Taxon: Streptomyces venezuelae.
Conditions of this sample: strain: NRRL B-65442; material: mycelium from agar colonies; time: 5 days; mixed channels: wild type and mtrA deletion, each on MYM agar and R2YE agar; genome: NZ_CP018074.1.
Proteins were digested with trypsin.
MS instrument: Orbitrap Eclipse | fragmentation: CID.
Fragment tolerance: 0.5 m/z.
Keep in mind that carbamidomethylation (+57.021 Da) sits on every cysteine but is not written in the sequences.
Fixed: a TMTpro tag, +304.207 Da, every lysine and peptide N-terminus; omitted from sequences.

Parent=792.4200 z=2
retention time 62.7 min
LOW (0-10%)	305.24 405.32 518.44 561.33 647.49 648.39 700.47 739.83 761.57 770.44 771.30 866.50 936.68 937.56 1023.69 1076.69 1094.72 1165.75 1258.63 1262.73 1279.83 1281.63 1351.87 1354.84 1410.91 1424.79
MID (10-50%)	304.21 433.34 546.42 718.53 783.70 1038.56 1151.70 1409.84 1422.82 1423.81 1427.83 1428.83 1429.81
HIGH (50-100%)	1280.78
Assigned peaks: 304.21 is y2, 405.32 is a1, 433.34 is b1, 518.44 is a2, 546.42 is b2, 561.33 is y5, 647.49 is b3, 700.47 is b4-H2O, 718.53 is b4, 761.57 is a5, 783.70 is prec-H2O²⁺, 866.50 is y8, 936.68 is b6, 937.56 is y9, 1023.69 is b7, 1038.56 is y10, 1076.69 is b8-H2O, 1094.72 is b8, 1151.70 is y11, 1165.75 is b9, 1262.73 is b10-H2O, 1280.78 is b10, 1281.63 is b10 13C, 1409.84 is b11, 1410.91 is b11 13C
Best candidate: QITAAFSAADER, 99%
Molecular formula: C62[13C]7H111N17[15N]2O23
Theoretical neutral mass: 1582.8276 Da
Error: -1.3 ppm
Explained intensity: 68%
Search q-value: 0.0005
Organism: Streptomyces venezuelae
Precursor neutral mass: 1582.825 Da
Order not fixed by the main ion series: A5-F6